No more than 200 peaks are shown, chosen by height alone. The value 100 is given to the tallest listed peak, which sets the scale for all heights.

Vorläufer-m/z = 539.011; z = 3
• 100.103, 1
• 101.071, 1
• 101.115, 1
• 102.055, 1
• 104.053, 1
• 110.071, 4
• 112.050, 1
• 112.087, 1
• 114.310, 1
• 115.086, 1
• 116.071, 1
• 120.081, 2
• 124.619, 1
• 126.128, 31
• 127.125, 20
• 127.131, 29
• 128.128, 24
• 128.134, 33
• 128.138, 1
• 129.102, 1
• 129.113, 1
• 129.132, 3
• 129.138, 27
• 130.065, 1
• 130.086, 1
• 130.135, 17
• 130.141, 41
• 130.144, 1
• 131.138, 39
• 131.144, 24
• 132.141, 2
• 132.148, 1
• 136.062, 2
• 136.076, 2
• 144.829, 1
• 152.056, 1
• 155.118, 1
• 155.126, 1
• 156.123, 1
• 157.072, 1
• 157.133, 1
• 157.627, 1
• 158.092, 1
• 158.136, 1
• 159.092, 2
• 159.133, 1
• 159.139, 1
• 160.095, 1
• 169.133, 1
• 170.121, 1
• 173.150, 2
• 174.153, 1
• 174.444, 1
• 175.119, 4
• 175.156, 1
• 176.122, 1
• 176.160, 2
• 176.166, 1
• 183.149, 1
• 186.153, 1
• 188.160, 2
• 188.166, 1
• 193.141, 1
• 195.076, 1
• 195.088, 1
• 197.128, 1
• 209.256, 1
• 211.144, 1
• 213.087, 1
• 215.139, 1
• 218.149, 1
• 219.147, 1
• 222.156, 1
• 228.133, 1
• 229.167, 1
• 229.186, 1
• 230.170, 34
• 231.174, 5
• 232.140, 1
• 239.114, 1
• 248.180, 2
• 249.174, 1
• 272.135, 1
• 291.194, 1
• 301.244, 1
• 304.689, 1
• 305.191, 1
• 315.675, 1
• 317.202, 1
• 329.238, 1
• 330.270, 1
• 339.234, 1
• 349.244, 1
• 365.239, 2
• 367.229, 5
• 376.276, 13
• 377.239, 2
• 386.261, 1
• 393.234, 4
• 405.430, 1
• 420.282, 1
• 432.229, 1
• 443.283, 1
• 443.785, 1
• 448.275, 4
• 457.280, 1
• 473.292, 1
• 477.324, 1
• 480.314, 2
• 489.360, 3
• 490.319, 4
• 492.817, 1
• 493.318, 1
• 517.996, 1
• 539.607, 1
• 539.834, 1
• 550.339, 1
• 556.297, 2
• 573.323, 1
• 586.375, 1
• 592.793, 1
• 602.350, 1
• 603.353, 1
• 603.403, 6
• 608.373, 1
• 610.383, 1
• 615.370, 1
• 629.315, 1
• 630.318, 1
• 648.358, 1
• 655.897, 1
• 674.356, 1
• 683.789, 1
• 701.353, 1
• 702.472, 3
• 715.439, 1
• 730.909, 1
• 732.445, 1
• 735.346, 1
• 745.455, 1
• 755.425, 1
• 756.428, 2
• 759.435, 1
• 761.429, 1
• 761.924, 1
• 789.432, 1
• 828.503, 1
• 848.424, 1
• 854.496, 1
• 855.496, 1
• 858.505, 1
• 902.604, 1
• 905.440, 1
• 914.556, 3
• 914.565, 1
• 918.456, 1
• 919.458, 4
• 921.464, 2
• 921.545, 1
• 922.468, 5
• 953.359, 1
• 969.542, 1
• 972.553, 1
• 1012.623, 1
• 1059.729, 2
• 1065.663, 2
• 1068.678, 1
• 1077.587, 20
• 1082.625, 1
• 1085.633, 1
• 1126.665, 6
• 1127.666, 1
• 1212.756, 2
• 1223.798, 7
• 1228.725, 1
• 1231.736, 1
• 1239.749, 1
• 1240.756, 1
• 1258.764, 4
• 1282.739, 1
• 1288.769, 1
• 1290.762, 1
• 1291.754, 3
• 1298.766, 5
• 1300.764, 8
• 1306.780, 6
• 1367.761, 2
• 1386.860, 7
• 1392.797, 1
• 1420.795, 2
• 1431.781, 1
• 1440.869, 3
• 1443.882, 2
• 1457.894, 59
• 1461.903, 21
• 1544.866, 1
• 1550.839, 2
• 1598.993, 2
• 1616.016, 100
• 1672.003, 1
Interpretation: [TMT6plex]-YYK[TMT6plex]VNLK[TMT6plex]
Match confidence: 0.90
Monoisotopic mass: 1614.0113 Da | Explained intensity: 50% | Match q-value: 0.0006 | Measured neutral mass: 1614.011 Da | Residues the ladder does not order: none
Fragment ions: 130.141 reporter ion, 131.138 reporter ion, 230.170 whole tag, 128.134 reporter ion, 126.128 reporter ion, 127.131 reporter ion, 129.138 reporter ion, 131.144 reporter ion, 128.128 reporter ion, 127.125 reporter ion, 130.135 reporter ion, 376.276 y(1), 1126.665 b(5), 603.403 y(3), 231.174 whole tag 13C, 393.234 b(1), 448.275 b(3)-H2O²⁺, 129.132 reporter ion, 702.472 y(4), 489.360 y(2), 132.141 reporter ion 13C, 365.239 a(1), 1059.729 y(5), 136.076 imm Y, 556.297 b(2), 1012.623 b(4), 457.280 b(3)²⁺, 1239.749 b(6), 586.375 y(3)-NH3, 132.148 reporter ion 13C, 1127.666 b(5) 13C, 1240.756 b(6) 13C, 130.144 reporter ion, 128.138 reporter ion

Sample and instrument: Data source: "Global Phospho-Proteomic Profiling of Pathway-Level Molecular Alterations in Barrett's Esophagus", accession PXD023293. Organism: Homo sapiens. Digest: trypsin. Spectra from Q Exactive HF-X. Processing: isotope clusters collapsed and converted to charge 1; other peaks left as measured.